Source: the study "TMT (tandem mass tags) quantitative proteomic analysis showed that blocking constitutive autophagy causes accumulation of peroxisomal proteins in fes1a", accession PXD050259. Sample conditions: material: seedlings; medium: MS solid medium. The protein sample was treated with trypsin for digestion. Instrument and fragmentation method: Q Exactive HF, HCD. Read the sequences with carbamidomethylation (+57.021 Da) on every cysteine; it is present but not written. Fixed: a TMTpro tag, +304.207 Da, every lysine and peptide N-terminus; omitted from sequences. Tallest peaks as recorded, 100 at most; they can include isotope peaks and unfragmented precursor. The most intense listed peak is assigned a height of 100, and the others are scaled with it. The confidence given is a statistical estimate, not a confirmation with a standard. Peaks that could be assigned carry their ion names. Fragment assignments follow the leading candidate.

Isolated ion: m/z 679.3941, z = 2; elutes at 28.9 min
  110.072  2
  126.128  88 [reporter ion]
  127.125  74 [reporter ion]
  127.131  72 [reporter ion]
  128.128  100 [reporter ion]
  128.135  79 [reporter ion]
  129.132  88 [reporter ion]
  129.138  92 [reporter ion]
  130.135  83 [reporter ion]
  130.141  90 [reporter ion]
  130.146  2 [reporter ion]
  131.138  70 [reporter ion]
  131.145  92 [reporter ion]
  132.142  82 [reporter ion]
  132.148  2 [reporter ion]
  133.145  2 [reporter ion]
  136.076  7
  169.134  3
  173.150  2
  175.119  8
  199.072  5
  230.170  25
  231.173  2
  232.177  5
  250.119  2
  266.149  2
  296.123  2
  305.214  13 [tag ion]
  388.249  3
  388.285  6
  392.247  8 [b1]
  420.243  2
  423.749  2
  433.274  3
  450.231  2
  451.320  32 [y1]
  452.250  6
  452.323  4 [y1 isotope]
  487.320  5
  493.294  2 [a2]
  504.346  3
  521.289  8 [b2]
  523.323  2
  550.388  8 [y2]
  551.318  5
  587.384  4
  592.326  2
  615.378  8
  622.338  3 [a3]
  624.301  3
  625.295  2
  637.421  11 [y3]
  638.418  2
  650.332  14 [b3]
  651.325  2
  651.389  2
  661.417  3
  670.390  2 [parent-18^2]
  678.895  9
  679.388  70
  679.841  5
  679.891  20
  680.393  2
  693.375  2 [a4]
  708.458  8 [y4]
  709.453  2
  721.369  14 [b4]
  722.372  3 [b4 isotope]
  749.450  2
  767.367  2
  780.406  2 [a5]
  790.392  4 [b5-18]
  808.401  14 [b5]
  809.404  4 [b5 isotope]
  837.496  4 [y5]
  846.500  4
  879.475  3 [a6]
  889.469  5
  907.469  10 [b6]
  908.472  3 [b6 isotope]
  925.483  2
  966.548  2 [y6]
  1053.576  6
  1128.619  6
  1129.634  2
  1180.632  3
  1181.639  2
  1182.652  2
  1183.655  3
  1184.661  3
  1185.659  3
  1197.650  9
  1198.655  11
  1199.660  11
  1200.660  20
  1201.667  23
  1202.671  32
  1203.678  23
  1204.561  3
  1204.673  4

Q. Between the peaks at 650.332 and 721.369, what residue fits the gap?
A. Gap: 71.037 | Match: alanine (A) | Residue mass: 71.037

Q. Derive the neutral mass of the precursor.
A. That works out to 1356.774 Da: (m/z − 1.00728) × 2.

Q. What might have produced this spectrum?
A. SEEASVK
Confidence: very strong

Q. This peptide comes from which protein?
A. COP1-interactive protein 1 (CIP1, F4JZY1), residues 1141 to 1147 (shared; other genes: 4).

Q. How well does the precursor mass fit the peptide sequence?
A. The theoretical value, m/z 679.3946, yields a relative error of -0.7 ppm.

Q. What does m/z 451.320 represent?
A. The ion y1 gives the peak at m/z 451.320; it corresponds to the last residue (K), charge 1+.

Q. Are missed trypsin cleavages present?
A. It has none.